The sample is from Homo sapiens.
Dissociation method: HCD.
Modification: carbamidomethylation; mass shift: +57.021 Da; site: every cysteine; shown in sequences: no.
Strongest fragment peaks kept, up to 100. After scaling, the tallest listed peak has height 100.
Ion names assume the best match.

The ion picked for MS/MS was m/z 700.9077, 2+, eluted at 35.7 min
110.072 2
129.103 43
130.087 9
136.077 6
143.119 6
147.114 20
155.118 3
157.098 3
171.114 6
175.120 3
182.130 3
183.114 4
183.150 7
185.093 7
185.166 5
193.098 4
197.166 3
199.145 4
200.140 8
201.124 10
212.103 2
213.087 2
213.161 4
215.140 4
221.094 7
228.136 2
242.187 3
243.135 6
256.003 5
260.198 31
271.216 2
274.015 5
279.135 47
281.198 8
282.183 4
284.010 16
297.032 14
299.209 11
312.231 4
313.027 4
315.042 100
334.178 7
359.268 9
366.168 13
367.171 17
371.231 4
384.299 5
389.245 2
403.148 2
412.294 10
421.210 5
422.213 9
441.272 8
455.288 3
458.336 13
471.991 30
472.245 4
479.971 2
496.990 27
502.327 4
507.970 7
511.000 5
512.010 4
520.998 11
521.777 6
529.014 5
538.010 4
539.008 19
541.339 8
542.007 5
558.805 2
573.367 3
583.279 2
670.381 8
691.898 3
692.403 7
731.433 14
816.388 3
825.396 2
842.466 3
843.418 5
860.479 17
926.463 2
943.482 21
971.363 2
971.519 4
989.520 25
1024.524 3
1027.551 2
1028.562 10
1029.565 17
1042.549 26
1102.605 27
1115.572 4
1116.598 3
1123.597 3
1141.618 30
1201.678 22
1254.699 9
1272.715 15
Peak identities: y1-18 at 129.103, y2 at 260.198, b11 at 1141.618, y10 at 1102.605, b10 at 1042.549, y9 at 989.520, y11 at 1201.678, b9 at 943.482, y1 at 147.114, y8 at 860.479, y12 at 1272.715, y7 at 731.433, y4 at 458.336, b3 at 299.209, b4 at 412.294, y1-17 at 130.087, y3 at 359.268, b12 at 1254.699, b3-18 at 281.198, b2 at 200.140, b5 at 541.339, b6 at 670.381, internal AV-28 at 143.119, b10(2+) at 521.777, internal LE at 243.135, internal AV at 171.114, a4 at 384.299, internal VL-28 at 185.166, internal VV at 199.145, internal VVI at 312.231, internal VL at 213.161, y9-18 at 971.519, b9(2+) at 472.245, b2-17 at 183.114, b3-17 at 282.183, internal LE-28 at 215.140, y2-18 at 242.187, precursor-18(2+) at 691.898, b11-18 at 1123.597, y8-18 at 842.466, b2-18 at 182.130, y5 at 573.367, a3 at 271.216, internal EGTD at 403.148
Proposed sequence: KAVLEEGTDVVIK (secure, 99%)
Modifications: none
Molecular formula: C62H109N15O21
Monoisotopic mass: 1399.7922 Da
Backbone bonds with an ion: 11 of 12
Protein's organism: Homo sapiens
Neutral mass: 1399.801 Da
Order not shown by the fragments: G7-T8